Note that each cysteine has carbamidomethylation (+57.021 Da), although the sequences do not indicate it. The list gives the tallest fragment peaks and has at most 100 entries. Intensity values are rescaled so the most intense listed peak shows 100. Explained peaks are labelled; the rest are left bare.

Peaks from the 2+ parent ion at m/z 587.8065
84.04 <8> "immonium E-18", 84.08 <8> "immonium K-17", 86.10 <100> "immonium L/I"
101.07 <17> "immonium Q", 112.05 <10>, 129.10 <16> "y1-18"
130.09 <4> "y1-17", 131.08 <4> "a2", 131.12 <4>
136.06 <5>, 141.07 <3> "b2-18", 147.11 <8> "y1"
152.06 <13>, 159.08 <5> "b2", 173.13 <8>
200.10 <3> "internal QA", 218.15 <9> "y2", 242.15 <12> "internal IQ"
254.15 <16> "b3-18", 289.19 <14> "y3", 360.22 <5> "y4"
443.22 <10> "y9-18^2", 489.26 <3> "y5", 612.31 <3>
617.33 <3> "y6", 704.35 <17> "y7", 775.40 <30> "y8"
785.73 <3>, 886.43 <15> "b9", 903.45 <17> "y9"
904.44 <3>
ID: ASIQASQEAAAK, probability 99%
Mods: none; Precursor mass error: -0.4 ppm; Share of listed intensity explained: 87%; Backbone bonds with an ion: 10 of 11; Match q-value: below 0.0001; Neutral mass: 1173.598 Da

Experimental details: The sample derives from Phaeocystis antarctica. The study examines how the Antarctic haptophyte Phaeocystis antarctica responds to a matrix of iron and vitamin B12 conditions, testing whether it requires B12. Cultures were analysed by label-free shotgun proteomics with proteogenomics, which detected a B12-independent methionine synthase fusion protein (MetE-fusion). enzyme=trypsin. The mass spectrometer used for acquisition was Q Exactive.